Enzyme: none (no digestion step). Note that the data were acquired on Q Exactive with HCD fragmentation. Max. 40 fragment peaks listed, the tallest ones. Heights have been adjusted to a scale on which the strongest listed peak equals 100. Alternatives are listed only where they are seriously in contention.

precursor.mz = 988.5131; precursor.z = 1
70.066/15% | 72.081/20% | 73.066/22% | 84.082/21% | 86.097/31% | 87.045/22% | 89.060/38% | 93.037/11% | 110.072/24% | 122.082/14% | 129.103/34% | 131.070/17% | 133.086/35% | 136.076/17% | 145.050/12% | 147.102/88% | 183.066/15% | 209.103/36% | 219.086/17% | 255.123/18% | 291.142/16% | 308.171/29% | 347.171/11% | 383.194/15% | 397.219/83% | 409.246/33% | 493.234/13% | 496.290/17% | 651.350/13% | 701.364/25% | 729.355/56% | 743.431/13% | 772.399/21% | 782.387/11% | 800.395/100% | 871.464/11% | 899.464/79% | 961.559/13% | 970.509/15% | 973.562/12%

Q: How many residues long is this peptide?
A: It has 9 residues.

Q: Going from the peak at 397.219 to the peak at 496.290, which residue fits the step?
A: A residue mass of 99.068, that of valine (V), matches the observed gap of 99.071.

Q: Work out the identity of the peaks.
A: imm(V) (72.081), imm(L/I) (86.097), imm(H) (110.072), imm(Y) (136.076), HA internal (209.103), VHA internal (308.171), y4 (397.219), b4 (493.234), y5 (496.290), a6 (701.364), b6 (729.355), a7 (772.399), b7-H2O (782.387), b7 (800.395), a8 (871.464), b8 (899.464), precursor-H2O (970.509)

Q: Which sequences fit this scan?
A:
  YESLVHAVA | confident, 99%

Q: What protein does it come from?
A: Peroxisomal membrane protein PMP34 (SLC25A17, O43808), residues 7 to 15.

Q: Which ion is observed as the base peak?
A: m/z 800.395 represents b7, namely the first 7 residues (YESLVHA), charge 1+.

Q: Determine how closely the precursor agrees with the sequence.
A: By calculation the m/z is 988.5098, which means an error of +3.3 ppm.